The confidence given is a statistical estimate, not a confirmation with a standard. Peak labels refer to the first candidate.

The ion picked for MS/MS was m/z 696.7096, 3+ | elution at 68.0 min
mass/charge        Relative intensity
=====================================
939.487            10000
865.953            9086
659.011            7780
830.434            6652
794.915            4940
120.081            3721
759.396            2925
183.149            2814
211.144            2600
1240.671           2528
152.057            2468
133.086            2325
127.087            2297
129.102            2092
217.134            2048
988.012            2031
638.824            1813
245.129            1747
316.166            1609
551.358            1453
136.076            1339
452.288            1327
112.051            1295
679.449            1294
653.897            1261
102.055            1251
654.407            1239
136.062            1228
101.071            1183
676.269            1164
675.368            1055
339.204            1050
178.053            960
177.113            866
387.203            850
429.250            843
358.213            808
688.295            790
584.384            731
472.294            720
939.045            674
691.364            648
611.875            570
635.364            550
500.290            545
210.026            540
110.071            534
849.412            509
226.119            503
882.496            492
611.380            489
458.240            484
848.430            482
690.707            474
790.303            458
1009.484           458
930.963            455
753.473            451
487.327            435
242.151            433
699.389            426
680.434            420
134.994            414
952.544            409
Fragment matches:
ion	m/z
immonium Q	101.071
immonium E	102.055
immonium F	120.081
a2	183.149
b2	211.144
internal PF-CO	217.134
internal QI	242.151
internal PF	245.129
internal PFA	316.166
b3	358.213
internal PFAA	387.203
b4	429.250
internal PFAAA	458.240
y4	472.294
b5	500.290
y11^2+	638.824
y18^3+	659.011
prec-H2O^3+	690.707
b7	699.389
y13^2+	759.396
y14^2+	794.915
y15^2+	830.434
y16^2+	865.953
y17^2+	939.487
y18^2+	988.012
Likeliest peptide: LPFAAAQIGNSFRNEISPR, 99%
Molecular formula: C93H146N28O27
Precursor error: +7.5 ppm
Matched intensity: 64%
Bonds covered: 9 of 18
Protein: Glycine--tRNA ligase (GARS1, P41250)
Protein positions: 319-337
Measured neutral mass: 2087.107 Da

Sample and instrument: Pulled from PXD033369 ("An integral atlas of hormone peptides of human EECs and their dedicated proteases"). Taxon: Homo sapiens. Conditions of this sample: genotype: CPE knockout. The peptides result from digestion with trypsin. Mass spectrometer used: Orbitrap Exploris 480.